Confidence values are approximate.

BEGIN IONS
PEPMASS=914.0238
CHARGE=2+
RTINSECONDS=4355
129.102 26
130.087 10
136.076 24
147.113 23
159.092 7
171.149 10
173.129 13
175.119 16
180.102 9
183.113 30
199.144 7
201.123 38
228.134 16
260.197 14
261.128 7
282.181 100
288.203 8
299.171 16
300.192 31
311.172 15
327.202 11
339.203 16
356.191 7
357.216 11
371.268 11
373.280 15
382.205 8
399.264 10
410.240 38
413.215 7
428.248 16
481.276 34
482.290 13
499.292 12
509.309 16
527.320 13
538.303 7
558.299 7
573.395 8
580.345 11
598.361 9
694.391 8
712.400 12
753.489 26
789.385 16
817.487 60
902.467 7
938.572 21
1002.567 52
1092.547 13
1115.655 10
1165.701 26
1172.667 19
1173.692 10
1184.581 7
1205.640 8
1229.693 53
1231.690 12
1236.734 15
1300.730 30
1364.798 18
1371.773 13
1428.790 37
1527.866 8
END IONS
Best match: VTVVGAAGGIGQPM[+15.9949]SLLLK
How sure: very strong, 99%
PTMs: oxidation on M14
Elemental formula: C81H143N21O24S
Calculated mass: 1826.0336 Da
Intensity explained: 74%
Cleavages seen: 14 of 18
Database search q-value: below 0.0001
From protein: Malate dehydrogenase (MDH4, D8LQM3)
Protein positions: 40-58
Measured neutral mass: 1826.033 Da
Stretches of unproven order: V1-T2, G11-Q12, P13-M14, S15-L16
Interpreted peaks: 129.102 is y1-H2O+, 130.087 is y1-NH3+, 147.113 is y1+, 171.149 is int. VV-CO, 173.129 is a2+, 183.113 is b2-H2O+, 199.144 is int. VV, 201.123 is b2+, 228.134 is int. VGA, 260.197 is y2+, 282.181 is b3-H2O+, 299.171 is int. IGQ, 300.192 is b3+, 327.202 is int. VVGA, 356.191 is int. GIGQ, 357.216 is int. TVVG, 371.268 is a4+, 373.280 is y3+, 399.264 is b4+, 509.309 is b6-H2O+, 527.320 is b6+, 558.299 is int. PM[+15.9949]SLL, 573.395 is y5+, 580.345 is b7-H2O+, 598.361 is b7+, 694.391 is b9-H2O+, 712.400 is b9+, 753.489 is y7-CH4SO+, 817.487 is y7+, 938.572 is y9-CH4SO+, 1002.567 is y9+, 1115.655 is y10+, 1165.701 is y12-CH4SO+, 1172.667 is y11+, 1229.693 is y12+, 1236.734 is y13-CH4SO+, 1300.730 is y13+, 1364.798 is y15-CH4SO+, 1371.773 is y14+, 1428.790 is y15+, 1527.866 is y16+

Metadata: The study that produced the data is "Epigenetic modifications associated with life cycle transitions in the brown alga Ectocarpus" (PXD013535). The analysed material came from Ectocarpus siliculosus. Sample conditions: strain: Ec32; material: histones from isolated nuclei; extract: acid-extracted histones, SDS-PAGE gel band, protease digest. Digestion: trypsin. Acquisition: HCD on Q Exactive HF-X.